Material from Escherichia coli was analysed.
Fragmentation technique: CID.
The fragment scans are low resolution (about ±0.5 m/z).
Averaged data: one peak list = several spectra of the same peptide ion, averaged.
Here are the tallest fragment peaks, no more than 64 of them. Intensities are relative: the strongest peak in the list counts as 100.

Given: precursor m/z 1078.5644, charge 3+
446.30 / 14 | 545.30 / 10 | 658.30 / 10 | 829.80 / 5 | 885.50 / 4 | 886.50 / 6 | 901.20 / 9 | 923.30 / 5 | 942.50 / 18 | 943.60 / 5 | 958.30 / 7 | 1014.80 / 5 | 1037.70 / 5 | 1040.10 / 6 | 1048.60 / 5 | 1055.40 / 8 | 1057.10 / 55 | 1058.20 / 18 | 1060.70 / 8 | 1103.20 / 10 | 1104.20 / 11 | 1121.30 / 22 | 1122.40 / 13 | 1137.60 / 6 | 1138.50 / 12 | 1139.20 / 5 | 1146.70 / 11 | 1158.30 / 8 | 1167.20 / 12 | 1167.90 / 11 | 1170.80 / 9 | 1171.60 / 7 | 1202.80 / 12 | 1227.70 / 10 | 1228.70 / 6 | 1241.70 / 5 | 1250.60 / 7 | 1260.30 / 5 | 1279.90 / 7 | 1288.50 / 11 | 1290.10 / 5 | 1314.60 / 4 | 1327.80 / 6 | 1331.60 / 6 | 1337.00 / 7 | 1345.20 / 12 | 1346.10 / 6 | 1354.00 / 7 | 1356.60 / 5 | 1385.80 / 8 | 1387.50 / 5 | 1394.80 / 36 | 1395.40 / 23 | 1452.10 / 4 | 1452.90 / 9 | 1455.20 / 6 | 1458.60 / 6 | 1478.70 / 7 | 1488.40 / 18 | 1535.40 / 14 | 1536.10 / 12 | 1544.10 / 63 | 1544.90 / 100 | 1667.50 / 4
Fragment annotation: 446.30 [y4], 545.30 [y5], 658.30 [y6], 885.50 [y8], 901.20 [b9 or y18^2+], 942.50 [y9], 943.60 [y9 isotope], 958.30 [b10], 1037.70 [y10-H2O], 1057.10 [y21^2+], 1121.30 [b11], 1122.40 [b11 isotope], 1137.60 [b23-H2O^2+], 1138.50 [y22^2+], 1146.70 [b23^2+], 1158.30 [y23-H2O^2+], 1167.20 [y23^2+], 1170.80 [y11], 1202.80 [y24^2+], 1227.70 [y12], 1228.70 [y12 isotope], 1250.60 [y25-H2O^2+], 1288.50 [b26^2+], 1331.60 [b13], 1354.00 [y27^2+], 1385.80 [b28-H2O^2+], 1394.80 [b28^2+], 1452.10 [b29^2+], 1458.60 [y15], 1478.70 [b30-H2O^2+], 1535.40 [b31-H2O^2+], 1544.10 [b31^2+]
Sequence: ALTELSTNAGYPITETLSGSGDLGQVLVDAIK, high, 99%
Modified residues: none; Theoretical neutral mass: 3232.6715 Da; Explained intensity: 55%; Stretches of unproven order: A1-L5, S6-N8, P12-I13, T14-L17, S18-S20, D22-L23, Q25-V26, A30-I31